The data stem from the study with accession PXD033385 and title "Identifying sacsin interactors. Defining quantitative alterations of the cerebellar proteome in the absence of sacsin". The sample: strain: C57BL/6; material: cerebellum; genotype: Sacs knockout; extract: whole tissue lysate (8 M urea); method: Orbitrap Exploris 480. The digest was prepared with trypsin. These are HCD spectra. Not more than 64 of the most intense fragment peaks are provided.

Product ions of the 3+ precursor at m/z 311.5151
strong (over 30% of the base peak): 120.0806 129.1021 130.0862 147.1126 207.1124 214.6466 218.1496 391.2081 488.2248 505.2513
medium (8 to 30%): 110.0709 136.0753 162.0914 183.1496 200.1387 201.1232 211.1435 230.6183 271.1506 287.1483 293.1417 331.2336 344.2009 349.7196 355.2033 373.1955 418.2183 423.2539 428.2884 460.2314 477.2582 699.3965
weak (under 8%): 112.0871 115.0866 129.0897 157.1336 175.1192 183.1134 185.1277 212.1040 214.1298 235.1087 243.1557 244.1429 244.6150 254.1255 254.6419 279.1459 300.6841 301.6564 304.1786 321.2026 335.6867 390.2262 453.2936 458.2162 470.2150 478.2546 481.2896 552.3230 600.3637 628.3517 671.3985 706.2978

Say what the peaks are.
y1 (147.1126), y2 (218.1496), y3 (331.2336), y4 (428.2884), y4++ (214.6466), y6++ (349.7196), y7++ (423.2539), b2 (235.1087), b3 (391.2081), b4 (505.2513), b5++ (301.6564), y1-H2O (129.1021), y1-NH3 (130.0862), y2-H2O (200.1387), y2-NH3 (201.1232), b3-H2O (373.1955), b4-NH3 (488.2248), b4-NH3++ (244.6150), b5-NH3++ (293.1417), a2 (207.1124), a4 (477.2582), int(LA-CO) (157.1336), int(PL-CO) (183.1496), int(LA) (185.1277), int(PL) (211.1435), int(NP) (212.1040), int(RN-CO) (243.1557), int(RN) (271.1506), int(FR) (304.1786), int(FRN) (418.2183), int(RNPL) (481.2896), immonium R-NH3 (112.0871), immonium F (120.0806)

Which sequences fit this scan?
SFRNPLAK - almost certain

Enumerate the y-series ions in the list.
y1, y2, y3, y4, y6 and y7.